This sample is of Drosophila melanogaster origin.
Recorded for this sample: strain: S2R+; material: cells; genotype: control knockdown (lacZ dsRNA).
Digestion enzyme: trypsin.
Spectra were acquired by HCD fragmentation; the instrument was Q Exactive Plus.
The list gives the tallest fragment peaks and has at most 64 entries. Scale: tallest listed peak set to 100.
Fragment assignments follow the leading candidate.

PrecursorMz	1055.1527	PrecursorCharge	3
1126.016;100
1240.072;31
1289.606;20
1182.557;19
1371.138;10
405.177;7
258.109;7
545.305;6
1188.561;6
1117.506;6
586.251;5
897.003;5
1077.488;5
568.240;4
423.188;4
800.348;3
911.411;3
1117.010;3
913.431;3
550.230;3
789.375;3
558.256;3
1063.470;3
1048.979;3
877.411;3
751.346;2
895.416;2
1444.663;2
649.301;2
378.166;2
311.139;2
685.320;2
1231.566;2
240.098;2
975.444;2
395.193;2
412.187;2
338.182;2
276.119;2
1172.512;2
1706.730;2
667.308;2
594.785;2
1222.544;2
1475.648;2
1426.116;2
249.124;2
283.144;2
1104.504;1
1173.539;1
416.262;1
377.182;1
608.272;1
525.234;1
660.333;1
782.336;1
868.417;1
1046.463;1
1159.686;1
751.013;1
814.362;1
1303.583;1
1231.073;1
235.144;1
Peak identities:
internal TF: 249.124
b3-H2O: 258.109
b3: 276.119
internal FY-CO: 283.144
internal FY: 311.139
internal YVD: 378.166
y6 2+: 395.193
b4-H2O: 405.177
internal TFY: 412.187
y3: 416.262
b4: 423.188
internal FYVD: 525.234
y4: 545.305
a5: 558.256
b5-H2O: 568.240
b5: 586.251
y10 2+: 594.785
y5: 660.333
b6-H2O: 667.308
b6: 685.320
b7-H2O: 782.336
y6: 789.375
b7: 800.348
b8-H2O: 895.416
y17 2+: 911.411
b8: 913.431
y18 2+: 975.444
y19 2+: 1048.979
y20 2+: 1077.488
y21-H2O 2+: 1117.010
y21-H2O 2+ iso1: 1117.506
y21 2+: 1126.016
y22 2+: 1182.557
y10: 1188.561
y23-H2O 2+: 1231.073
y23-NH3 2+: 1231.566
y23 2+: 1240.072
y24 2+: 1289.606
y11: 1303.583
y25 2+: 1371.138
y26 2+: 1444.663
Plausible peptides:
1. SSTFYVDLPGFQGTATSTDAGRDEDELQR	0.99
Mods: none; Chemical formula: C134H203N37O52; Calculated mass: 3162.4378 Da; Precursor error: -0.5 ppm; Share of listed intensity explained: 87%; Source protein: GH16847p (Tbc1d8-9, Q9VP46); Residues: 997-1025; Taxon: Drosophila melanogaster; Observed mass: 3162.436 Da; Order not fixed by the main ion series: S1-T3, G13-T18, A20-D23, L27-R29